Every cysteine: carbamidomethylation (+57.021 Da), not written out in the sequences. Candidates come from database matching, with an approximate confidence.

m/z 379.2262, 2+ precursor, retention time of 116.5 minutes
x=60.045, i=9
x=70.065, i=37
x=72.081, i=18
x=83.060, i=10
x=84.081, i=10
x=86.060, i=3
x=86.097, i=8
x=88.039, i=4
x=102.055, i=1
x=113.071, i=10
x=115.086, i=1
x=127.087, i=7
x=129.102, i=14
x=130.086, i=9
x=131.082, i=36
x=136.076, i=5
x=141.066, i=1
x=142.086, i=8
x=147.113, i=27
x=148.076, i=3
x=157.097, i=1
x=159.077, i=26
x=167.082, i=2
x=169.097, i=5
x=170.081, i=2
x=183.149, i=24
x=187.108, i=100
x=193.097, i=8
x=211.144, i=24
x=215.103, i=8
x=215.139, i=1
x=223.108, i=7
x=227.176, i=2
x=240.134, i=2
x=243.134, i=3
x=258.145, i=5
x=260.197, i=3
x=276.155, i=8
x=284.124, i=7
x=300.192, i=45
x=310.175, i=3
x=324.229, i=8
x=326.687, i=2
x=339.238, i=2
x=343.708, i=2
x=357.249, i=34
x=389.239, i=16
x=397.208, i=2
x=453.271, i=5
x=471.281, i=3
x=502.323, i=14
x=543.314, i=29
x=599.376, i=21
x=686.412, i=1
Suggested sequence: ASPLLEK (confidence 50%); alternatively ASPILEK (confidence 50%)
The I/L forms fit the peaks equally well.
Measured neutral mass: 756.438 Da
Peak annotations (best match):
60.045: imm(S)
70.065: imm(P)
84.081: imm(K-NH3)
86.097: imm(L/I)
102.055: imm(E)
129.102: y1-H2O
130.086: y1-NH3
131.082: a2
141.066: b2-H2O
147.113: y1
159.077: b2
258.145: y2-H2O
276.155: y2
300.192: y5++
324.229: int(PLL)
343.708: y6++
389.239: y3
453.271: int(PLLE)
502.323: y4
599.376: y5
686.412: y6

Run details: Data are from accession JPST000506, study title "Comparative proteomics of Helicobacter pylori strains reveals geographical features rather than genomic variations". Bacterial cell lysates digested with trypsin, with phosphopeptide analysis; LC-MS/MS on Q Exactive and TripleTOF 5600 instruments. Conditions of this sample: organism: Helicobacter pylori. The proteins were cleaved with trypsin.